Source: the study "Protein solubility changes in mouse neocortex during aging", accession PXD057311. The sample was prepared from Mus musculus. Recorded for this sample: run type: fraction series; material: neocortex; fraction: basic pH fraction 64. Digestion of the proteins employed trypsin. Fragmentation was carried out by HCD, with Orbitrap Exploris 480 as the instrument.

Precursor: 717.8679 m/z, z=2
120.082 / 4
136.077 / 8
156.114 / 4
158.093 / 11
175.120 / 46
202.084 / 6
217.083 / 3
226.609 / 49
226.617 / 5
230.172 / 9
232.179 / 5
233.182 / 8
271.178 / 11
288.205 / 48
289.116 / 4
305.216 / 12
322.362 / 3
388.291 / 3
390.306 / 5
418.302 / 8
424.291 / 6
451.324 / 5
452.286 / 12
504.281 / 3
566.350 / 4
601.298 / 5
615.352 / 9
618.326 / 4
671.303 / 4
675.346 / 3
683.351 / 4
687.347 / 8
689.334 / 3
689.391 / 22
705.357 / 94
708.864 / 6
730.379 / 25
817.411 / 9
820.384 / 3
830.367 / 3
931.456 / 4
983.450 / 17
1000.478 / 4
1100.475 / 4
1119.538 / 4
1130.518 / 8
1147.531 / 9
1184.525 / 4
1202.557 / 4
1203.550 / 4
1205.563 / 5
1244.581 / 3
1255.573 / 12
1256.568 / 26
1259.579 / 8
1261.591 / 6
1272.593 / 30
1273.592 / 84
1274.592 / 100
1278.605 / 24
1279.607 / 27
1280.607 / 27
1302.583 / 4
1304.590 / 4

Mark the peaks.
immonium F 120.082 | immonium Y 136.077 | y1-NH3+ 158.093 | y1+ 175.120 | y2-NH3+ 271.178 | y2+ 288.205 | int(SNS) 289.116 | intact tag 305.216 | a1+ 424.291 | b1+ 452.286 | y4+ 504.281 | y5-NH3+ 601.298 | b2+ 615.352 | y5+ 618.326 | y6-H2O+ 687.347 | y6+ 705.357 | parent-H2O++ 708.864 | b3+ 730.379 | b4+ 817.411 | y7+ 820.384 | b5+ 931.456 | y8+ 983.450 | b6-H2O+ 1000.478 | a7+ 1119.538 | b7+ 1147.531

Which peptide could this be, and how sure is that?
1. (+304.21)-FYDSNSELR, 99%

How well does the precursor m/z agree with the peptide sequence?
theoretical_mz=717.8629; error=+7.0 ppm.